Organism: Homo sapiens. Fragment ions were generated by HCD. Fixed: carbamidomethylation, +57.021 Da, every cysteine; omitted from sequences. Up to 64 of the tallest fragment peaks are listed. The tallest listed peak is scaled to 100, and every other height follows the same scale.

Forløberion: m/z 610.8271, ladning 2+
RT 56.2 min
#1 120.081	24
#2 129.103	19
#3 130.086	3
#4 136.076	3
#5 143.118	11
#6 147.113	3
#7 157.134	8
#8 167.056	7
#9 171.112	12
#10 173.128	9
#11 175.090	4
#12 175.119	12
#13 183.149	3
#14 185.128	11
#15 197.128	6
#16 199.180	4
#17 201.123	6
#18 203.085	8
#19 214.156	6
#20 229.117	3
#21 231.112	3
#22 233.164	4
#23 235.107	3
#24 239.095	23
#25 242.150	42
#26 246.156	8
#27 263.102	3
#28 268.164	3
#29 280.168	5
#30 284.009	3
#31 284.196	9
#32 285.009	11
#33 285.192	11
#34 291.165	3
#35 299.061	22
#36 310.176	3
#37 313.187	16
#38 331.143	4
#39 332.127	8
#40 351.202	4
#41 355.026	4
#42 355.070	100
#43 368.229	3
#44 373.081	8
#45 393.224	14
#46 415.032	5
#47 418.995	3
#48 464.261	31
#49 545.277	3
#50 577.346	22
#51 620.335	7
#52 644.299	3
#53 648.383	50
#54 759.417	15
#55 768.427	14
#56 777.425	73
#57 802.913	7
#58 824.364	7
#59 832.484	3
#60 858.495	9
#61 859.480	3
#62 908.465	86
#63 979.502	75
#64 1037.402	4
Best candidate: AGIAMEAIAFAR
Estimated confidence: 0.99
Modified residues: none; Molecular formula: C54H89N15O15S; Calculated monoisotopic mass: 1219.6383 Da; Precursor mass error: +1.1 ppm; Intensity explained: 61%; Taxon: Homo sapiens; Neutral mass: 1219.640 Da
Peaks accounted for:
175.12 y1
246.16 y2
393.22 y3
464.26 y4
577.35 y5
648.38 y6
777.43 y7
908.47 y8
979.50 y9
242.15 b3
313.19 b4
759.42 y7-H2O
214.16 a3
285.19 a4
143.12 int GI-CO
157.13 int IA-CO
171.11 int GI
175.09 int AM-CO
185.13 int IA
203.09 int AM
332.13 int AME
120.08 imm(F)